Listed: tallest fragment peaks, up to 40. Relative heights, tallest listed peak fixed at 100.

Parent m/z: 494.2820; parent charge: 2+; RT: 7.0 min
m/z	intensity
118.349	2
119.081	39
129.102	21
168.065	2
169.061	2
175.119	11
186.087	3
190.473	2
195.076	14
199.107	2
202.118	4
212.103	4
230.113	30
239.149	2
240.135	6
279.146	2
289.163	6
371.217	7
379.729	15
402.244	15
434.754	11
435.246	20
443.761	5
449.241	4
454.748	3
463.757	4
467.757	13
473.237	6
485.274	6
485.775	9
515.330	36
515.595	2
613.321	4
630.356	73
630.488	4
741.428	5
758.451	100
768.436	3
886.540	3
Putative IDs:
1. TQKDILNR [99%]
Error: -1.5 ppm | Backbone bonds with an ion: 7 of 7 | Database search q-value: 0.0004 | Protein match: Trimethylamine methyltransferase (CPZ25_013865, A0A4P9C9U6) | Organism: Eubacterium maltosivorans | Neutral mass: 986.549 Da
Peak labels: 175.119 [y1] | 202.118 [a2] | 212.103 [b2-H2O] | 230.113 [b2] | 289.163 [y2] | 371.217 [y6-NH3 2+] | 379.729 [y6 2+] | 402.244 [y3] | 434.754 [y7-H2O 2+] | 435.246 [y7-NH3 2+] | 443.761 [y7 2+] | 473.237 [b4] | 485.274 [parent-H2O 2+] | 515.330 [y4] | 630.356 [y5] | 741.428 [y6-NH3] | 758.451 [y6]

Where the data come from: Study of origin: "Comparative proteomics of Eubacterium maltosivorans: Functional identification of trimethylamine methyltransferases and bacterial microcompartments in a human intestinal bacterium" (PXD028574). The sample was obtained from Eubacterium maltosivorans. Sample details: material: cells; medium: basal medium with 2.5 g/L peptone and 2.5 g/L yeast extract; treatment: betaine; dose: 20 mM; time: late exponential phase. The digesting enzyme was trypsin. The peptide ions were fragmented by HCD; the mass spectrometer was Orbitrap Exploris 480.